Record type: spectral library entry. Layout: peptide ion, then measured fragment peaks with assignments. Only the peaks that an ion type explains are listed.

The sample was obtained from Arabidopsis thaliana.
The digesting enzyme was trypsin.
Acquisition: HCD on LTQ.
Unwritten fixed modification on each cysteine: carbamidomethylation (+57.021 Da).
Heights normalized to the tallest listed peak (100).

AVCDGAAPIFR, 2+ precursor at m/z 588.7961
120.081(59) F immonium
133.043(100) C(cam) immonium
143.118(86) a2
171.112(71) b2
175.119(33) y1
333.085(21) CDG internal
404.124(15) CDGA internal
532.323(61) y4
603.360(47) y5
674.395(15) y6
731.418(70) y7
846.446(50) y8
1006.471(49) y9
Match confidence: near certain, 99%

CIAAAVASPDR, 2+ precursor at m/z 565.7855
133.043(14) a1
157.133(9) IA-CO internal
175.118(36) y1
185.128(8) IA internal
214.118(19) AAA internal
246.126(100) a2
274.121(39) b2
345.158(25) b3
387.199(6) y3
416.197(6) b4
474.228(10) y4
545.266(19) y5
644.334(18) y6
715.371(22) y7
786.408(22) y8
857.445(54) y9
Match confidence: near certain, 99%